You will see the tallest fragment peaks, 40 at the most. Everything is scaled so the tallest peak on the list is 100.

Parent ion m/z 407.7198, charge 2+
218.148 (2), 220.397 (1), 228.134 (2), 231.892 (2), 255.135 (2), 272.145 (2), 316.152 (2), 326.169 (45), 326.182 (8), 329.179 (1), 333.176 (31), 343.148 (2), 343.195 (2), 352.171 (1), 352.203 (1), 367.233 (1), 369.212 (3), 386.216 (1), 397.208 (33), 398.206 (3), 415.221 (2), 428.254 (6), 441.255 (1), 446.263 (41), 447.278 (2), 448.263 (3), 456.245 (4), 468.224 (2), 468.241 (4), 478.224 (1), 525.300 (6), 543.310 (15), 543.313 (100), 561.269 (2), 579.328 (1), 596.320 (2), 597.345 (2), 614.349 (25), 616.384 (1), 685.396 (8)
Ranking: {"EAAPLDAK": "99%"}
Modified residues: none
Elemental formula: C35H59N9O13
Calculated monoisotopic mass: 813.4232 Da
Precursor error: +2.2 ppm
Protein's organism: Caulobacter vibrioides
Neutral mass: 813.425 Da
Ion assignments:
218.148 2 y2
220.397 1 n/a
228.134 2 n/a
231.892 2 n/a
255.135 2 n/a
272.145 2 n/a
316.152 2 y3-NH3
326.169 45 int. PLD
326.182 8 n/a
329.179 1 n/a
333.176 31 y3
343.148 2 n/a
343.195 2 y7(2+)
352.171 1 n/a
352.203 1 n/a
367.233 1 n/a
369.212 3 n/a
386.216 1 n/a
397.208 33 int. APLD
398.206 3 n/a
415.221 2 n/a
428.254 6 y4-H2O
441.255 1 n/a
446.263 41 y4
447.278 2 n/a
448.263 3 n/a
456.245 4 n/a
468.224 2 n/a
468.241 4 n/a
478.224 1 n/a
525.300 6 y5-H2O
543.310 15 n/a
543.313 100 y5
561.269 2 n/a
579.328 1 n/a
596.320 2 n/a
597.345 2 n/a
614.349 25 y6
616.384 1 n/a
685.396 8 y7

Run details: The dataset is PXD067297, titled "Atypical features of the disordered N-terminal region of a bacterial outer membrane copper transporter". Sample source (organism): Caulobacter vibrioides NA1000. Sample details: strain: NA1000; medium: PYE. Digestion enzyme: trypsin. The mass spectrometer used for acquisition was timsTOF Pro.